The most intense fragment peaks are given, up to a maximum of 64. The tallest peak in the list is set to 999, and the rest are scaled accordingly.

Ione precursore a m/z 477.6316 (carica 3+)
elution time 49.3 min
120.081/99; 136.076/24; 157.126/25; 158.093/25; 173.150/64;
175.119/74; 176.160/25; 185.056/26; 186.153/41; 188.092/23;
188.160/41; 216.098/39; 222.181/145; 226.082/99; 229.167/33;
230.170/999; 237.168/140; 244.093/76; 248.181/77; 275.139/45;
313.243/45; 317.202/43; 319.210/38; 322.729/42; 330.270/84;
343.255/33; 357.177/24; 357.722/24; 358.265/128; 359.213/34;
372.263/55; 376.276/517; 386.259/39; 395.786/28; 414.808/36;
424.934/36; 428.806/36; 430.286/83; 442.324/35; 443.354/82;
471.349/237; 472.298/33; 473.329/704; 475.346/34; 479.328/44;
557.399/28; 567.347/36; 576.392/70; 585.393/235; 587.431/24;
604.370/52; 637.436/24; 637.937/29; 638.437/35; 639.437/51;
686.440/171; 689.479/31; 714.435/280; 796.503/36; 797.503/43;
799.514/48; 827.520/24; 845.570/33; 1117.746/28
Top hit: K[TMT6plex]INELMPK[TMT6plex]
Confidence: 0.85
Close rivals: none found
Modified residues: a TMT 6/10/11-plex tag on K1 and a TMT 6/10/11-plex tag on K8 | Formula: C59[13C]8H117N13[15N]2O16S | Protein's organism: Mus musculus | Precursor neutral mass: 1429.873 Da
Assigned peaks: 376.276: y1; 473.329: y2; 237.168: y2²⁺; 604.370: y3; 471.349: b2; 585.393: b3; 714.435: b4; 357.722: b4²⁺; 827.520: b5; 358.265: y1-H2O; 330.270: a1; 443.354: a2; 557.399: a3; 686.440: a4; 216.098: NE-CO internal; 226.082: NE-H2O internal; 244.093: NE internal; 357.177: INE internal; 230.170: intact tag

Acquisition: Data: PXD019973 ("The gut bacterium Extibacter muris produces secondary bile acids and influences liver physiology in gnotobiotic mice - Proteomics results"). The sample under study is from Mus musculus. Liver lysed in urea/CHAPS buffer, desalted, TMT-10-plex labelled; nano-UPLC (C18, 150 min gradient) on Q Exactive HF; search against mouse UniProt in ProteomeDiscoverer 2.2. Sample details: material: liver. The digestion used trypsin. The experiment used Q Exactive HF as its mass spectrometer.